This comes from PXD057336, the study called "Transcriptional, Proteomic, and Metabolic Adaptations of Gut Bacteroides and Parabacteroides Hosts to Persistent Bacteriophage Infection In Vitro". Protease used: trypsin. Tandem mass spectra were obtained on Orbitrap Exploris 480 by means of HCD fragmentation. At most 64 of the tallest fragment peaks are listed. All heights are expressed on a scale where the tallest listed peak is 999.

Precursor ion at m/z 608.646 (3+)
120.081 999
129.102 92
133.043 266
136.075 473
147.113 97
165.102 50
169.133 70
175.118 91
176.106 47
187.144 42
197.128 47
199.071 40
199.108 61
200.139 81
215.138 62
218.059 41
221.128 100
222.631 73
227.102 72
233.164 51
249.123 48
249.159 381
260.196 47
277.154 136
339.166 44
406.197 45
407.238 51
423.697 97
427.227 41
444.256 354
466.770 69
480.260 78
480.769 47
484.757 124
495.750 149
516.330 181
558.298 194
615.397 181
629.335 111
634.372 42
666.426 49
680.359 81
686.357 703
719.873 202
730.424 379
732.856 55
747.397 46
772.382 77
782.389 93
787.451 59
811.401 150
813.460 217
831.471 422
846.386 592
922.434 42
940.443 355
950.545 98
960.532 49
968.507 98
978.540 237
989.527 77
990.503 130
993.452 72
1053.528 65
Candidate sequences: {"RLFVVDTFC[+57.0215]GANPATR": "confident, 99%"}
Mods: carbamidomethylation on C9; Calculated monoisotopic mass: 1822.9148 Da; Bond coverage: 10 of 15; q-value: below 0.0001; From protein: Phosphoenolpyruvate carboxykinase (ATP) (pckA, A0A6N2V4I3); Taxon: Bacteroides intestinalis
Peak annotations: {"120.081": "immonium F", "133.043": "immonium C(cam)", "165.102": "y3-H2O 2+", "175.118": "y1", "218.059": "C[+57.0215]G internal", "221.128": "TF-CO internal", "222.631": "y4 2+", "249.123": "TF internal", "407.238": "b7-H2O 2+", "423.697": "y8 2+", "427.227": "y4-NH3", "444.256": "y4", "480.769": "b8-H2O 2+", "516.330": "b4", "558.298": "y5", "615.397": "b5", "629.335": "y6", "686.357": "y7", "730.424": "b6", "813.460": "b7-H2O", "831.471": "b7", "846.386": "y8", "950.545": "a8", "960.532": "b8-H2O", "978.540": "b8", "993.452": "y9"}